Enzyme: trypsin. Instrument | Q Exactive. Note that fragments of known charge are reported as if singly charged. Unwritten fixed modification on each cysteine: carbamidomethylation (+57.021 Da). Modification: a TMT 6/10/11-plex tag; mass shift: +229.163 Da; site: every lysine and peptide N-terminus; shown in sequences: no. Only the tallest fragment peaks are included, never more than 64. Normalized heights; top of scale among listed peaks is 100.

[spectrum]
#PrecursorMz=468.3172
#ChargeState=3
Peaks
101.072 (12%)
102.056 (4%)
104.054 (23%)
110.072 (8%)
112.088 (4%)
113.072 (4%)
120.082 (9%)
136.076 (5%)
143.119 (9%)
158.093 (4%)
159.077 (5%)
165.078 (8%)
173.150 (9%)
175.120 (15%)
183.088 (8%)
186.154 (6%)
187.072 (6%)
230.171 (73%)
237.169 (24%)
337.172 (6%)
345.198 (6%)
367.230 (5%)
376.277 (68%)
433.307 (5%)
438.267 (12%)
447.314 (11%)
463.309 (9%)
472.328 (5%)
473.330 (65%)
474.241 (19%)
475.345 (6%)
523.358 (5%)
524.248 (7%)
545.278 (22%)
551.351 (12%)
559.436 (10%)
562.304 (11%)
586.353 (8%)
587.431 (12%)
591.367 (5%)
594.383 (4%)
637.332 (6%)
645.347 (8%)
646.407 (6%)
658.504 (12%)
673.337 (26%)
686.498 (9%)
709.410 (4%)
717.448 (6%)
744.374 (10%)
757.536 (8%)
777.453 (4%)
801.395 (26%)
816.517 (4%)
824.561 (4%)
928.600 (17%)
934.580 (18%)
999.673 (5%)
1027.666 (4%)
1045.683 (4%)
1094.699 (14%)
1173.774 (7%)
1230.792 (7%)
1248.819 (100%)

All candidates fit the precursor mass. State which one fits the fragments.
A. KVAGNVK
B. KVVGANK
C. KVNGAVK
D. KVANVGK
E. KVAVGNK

Chosen: A (KVAGNVK). The counts of b and y ions that match are 10 for A, 6 for B, 8 for C, 8 for D and 8 for E.

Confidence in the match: 98%
Fragment matches:
m/z 230.17: tag ion
m/z 376.28: y1
m/z 928.60: b5
m/z 658.50: a2
m/z 587.43: b1
m/z 559.44: a1
m/z 686.50: b2
m/z 757.54: b3
m/z 717.45: y5
m/z 646.41: y4
m/z 475.35: y2
m/z 999.67: a6
m/z 816.52: y6
m/z 1027.67: b6